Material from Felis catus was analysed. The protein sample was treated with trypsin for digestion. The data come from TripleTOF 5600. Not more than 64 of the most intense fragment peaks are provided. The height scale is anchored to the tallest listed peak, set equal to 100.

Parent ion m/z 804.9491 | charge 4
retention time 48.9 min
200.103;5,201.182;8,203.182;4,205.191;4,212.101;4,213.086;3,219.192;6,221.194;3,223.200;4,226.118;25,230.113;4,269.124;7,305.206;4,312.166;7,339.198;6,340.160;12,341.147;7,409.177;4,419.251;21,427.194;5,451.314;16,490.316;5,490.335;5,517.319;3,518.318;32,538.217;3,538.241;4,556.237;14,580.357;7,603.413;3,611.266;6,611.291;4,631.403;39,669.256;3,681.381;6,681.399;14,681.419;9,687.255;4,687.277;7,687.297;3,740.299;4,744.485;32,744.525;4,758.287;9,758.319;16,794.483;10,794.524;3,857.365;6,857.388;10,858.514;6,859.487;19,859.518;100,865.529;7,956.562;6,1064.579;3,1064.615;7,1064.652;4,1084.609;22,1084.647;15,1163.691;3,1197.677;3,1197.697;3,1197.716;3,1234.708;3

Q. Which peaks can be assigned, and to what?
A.
| m/z | ion |
|---|---|
| 451.314 | y1 +K[iTRAQ8plex] |
| 580.357 | y2 +E |
| 681.399 | y3 +T |
| 794.483 | y4 +L |
| 865.529 | y5 +A |
| 1064.615 | y7 +AQ |
| 1163.691 | y8 +V |
| 1234.708 | y9 +A |
| 419.251 | b1 +[iTRAQ8plex]-N |
| 518.318 | b2 +V |
| 631.403 | b3 +L |
| 744.485 | b4 +L |
| 859.518 | b5 +D |
| 956.562 | b6 +P |
| 1084.609 | b7 +Q |
| 1197.716 | b8 +L |
| 490.316 | a2 |
| 603.413 | a3 |
| 200.103 | AQ internal |
| 212.101 | PGG internal |
| 213.086 | DP internal |
| 226.118 | PQ internal |
| 269.124 | PGGG internal |
| 339.198 | PQL internal |
| 340.160 | PGGGA internal |

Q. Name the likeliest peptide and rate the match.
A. [iTRAQ8plex]-NVLLDPQLVPGGGASEMAVAQALTEK[iTRAQ8plex]
Confidence in the match: secure, 99%